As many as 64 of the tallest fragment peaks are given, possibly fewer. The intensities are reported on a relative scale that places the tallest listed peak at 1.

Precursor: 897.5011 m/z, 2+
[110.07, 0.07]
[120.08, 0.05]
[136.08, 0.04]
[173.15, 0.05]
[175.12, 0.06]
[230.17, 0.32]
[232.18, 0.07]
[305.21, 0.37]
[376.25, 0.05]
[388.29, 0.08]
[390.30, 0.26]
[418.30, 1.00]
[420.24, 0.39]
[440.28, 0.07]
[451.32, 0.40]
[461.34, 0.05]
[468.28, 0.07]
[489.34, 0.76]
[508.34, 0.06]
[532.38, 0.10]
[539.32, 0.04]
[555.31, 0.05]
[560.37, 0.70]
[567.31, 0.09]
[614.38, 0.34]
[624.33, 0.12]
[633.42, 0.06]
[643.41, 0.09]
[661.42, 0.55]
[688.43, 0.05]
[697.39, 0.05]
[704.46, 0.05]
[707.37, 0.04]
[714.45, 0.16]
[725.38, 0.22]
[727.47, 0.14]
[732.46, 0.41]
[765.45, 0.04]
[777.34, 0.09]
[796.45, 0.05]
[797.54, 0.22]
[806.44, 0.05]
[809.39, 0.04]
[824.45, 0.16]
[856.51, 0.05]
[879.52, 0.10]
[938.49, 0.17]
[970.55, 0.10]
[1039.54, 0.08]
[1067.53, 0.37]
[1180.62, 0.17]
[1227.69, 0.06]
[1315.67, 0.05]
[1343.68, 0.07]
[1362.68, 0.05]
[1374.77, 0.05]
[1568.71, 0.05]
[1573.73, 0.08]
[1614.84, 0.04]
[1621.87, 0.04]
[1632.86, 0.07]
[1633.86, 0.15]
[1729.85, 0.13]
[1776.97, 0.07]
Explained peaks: 451.32 y1; 614.38 y2; 727.47 y3; 856.51 y4; 970.55 y5; 1227.69 y8; 1374.77 y9; 420.24 b1; 567.31 b2; 624.33 b3; 725.38 b4; 824.45 b5; 938.49 b6; 1067.53 b7; 1180.62 b8; 1343.68 b9; 707.37 b4-H2O; 806.44 b5-H2O; 539.32 a2; 697.39 a4; 796.45 a5; 1039.54 a7; 120.08 imm F; 136.08 imm Y; 305.21 whole tag
Proposed sequence: (tmtpro)-DFGTVNEIYK(tmtpro) (very high, 99%)
Modifications: a TMTpro tag on the N-terminus and a TMTpro tag on K10 | Monoisotopic mass: 1792.9856 Da | Mass error: +1.1 ppm | Explained intensity: 36% | Cleavages seen: 9 of 9 | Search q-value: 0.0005 | Source protein: 2-iminobutanoate/2-iminopropanoate deaminase (Rida, P52760) | Protein's organism: Mus musculus | Precursor neutral mass: 1792.988 Da | Order taken from the database: none

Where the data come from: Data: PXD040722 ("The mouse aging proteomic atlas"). The specimen is from Mus musculus. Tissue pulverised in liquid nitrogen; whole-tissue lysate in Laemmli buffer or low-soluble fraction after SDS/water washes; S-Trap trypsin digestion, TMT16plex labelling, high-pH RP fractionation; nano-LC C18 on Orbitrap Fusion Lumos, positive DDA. Experimental condition: strain: C57BL/6J; genotype: wild type; mixed in run: ages 6, 15, 24 and 30 months. Peptides were produced with trypsin as the protease. Instrument | Orbitrap Fusion Lumos.